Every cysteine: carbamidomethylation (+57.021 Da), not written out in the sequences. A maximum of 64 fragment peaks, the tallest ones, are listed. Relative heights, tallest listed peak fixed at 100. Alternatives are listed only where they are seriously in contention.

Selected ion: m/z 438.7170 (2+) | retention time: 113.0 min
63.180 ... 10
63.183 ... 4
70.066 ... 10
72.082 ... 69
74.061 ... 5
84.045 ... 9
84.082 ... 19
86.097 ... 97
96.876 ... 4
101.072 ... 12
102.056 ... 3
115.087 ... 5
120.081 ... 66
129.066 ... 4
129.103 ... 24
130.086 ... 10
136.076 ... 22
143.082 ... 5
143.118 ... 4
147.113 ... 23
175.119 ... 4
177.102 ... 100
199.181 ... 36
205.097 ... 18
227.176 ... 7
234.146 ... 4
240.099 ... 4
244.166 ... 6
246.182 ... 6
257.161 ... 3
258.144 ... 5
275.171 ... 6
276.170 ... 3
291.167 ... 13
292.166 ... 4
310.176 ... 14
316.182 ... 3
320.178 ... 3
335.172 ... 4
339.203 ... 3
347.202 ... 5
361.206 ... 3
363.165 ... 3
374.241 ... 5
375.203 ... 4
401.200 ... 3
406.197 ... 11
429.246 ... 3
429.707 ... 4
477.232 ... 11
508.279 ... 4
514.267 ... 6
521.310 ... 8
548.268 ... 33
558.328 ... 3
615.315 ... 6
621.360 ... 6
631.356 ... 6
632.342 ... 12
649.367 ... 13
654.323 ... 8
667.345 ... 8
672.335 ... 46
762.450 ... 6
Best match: GFGTGFYK
Conf.: secure
Competing matches: n/a
Modified residues: none
Elemental formula: C43H57N9O11
Calculated mass: 875.4178 Da
Precursor mass error: +1.9 ppm
Cleavages seen: 5 of 7
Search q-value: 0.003
Neutral mass: 875.419 Da
Cleavage: one end was not made by the enzyme
Order taken from the database: G1-F2, G5-F6
Fragment annotation: 177.10: a2 | 120.08: F immonium | 672.34: y6 | 129.10: y1-H2O | 147.11: y1 | 136.08: Y immonium | 84.08: K-NH3 immonium | 205.10: b2 | 310.18: y2 | 130.09: y1-NH3 | 654.32: y6-H2O | 514.27: y4 | 615.32: y5 | 74.06: T immonium | 429.71: precursor-H2O++ | 335.17: a4 | 292.17: y2-H2O | 401.20: y7-H2O++ | 363.17: b4

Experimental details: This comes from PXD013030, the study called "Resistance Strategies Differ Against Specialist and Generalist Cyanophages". Conditions of this sample: organism: Synechococcus; treatment: cyanophage infection. The digest was prepared with trypsin. Spectra from Q Exactive, fragmentation method HCD.